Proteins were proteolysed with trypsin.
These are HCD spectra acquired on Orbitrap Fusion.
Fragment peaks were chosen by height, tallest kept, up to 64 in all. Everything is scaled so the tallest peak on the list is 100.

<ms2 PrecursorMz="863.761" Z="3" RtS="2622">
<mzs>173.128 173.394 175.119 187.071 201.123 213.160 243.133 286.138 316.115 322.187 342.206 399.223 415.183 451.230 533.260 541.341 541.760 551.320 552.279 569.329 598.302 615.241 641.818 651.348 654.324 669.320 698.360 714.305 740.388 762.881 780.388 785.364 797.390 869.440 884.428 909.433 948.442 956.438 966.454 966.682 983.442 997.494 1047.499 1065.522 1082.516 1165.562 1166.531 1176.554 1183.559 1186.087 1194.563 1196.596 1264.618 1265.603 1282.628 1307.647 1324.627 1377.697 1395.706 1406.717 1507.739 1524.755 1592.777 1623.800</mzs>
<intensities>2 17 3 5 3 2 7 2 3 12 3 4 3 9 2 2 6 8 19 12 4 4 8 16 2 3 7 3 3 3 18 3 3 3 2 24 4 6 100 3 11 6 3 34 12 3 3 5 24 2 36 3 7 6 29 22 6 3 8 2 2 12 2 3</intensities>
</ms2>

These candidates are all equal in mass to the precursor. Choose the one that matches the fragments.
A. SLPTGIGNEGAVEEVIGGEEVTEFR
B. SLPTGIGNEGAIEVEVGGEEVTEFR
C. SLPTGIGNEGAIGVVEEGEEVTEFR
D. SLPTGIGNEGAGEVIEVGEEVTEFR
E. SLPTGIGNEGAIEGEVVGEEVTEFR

The peptide is SLPTGIGNEGAGEVIEVGEEVTEFR (D).

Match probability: 99%
Ion assignments:
a2+ 173.128
y1+ 175.119
EG internal 187.071
b2+ 201.123
VI internal 213.160
IE internal 243.133
GEV internal 286.138
GEE internal 316.115
y2+ 322.187
b4+ 399.223
EVGE internal 415.183
y3+ 451.230
y9++ 533.260
b6-H2O+ 551.320
y4+ 552.279
b6+ 569.329
y5+ 651.348
y11++ 654.324
b8+ 740.388
y6+ 780.388
b9+ 869.440
y7+ 909.433
y8-H2O+ 948.442
y8+ 966.454
b11+ 997.494
y9-H2O+ 1047.499
y9+ 1065.522
b13-NH3+ 1166.531
y10-H2O+ 1176.554
b13+ 1183.559
y10+ 1194.563
b14-H2O+ 1264.618
b14-NH3+ 1265.603
b14+ 1282.628
y11+ 1307.647
b15-H2O+ 1377.697
b15+ 1395.706
y12+ 1406.717
b16-NH3+ 1507.739
b16+ 1524.755
y14+ 1592.777